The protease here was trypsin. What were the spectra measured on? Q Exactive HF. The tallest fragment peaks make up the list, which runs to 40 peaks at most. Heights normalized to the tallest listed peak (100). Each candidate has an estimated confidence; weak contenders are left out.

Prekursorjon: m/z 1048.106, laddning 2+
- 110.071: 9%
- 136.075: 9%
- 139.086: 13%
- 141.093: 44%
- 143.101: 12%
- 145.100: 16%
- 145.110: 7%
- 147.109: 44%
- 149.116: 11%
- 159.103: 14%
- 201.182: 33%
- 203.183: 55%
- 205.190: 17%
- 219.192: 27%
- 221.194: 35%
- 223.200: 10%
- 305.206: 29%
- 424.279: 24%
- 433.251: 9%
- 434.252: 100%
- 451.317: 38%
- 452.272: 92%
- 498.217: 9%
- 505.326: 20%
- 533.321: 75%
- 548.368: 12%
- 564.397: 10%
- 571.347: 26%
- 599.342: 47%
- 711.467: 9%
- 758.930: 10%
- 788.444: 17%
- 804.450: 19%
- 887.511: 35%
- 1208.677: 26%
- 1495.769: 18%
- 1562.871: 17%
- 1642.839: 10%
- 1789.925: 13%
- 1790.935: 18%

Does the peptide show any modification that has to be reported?
Yes, report an iTRAQ 8-plex tag on the N-terminus and an iTRAQ 8-plex tag on K14.

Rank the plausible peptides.
  [+304.2054]-EVPSAVPEAAEFIK[+304.2054] - fairly confident

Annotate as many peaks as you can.
451.317 (y1), 564.397 (y2), 711.467 (y3), 1208.677 (y8), 1562.871 (y12), 434.252 (b1), 533.321 (b2), 788.444 (b5), 887.511 (b6), 505.326 (a2), 498.217 (int(PEAAE))

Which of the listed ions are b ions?
b1, b2, b5 and b6.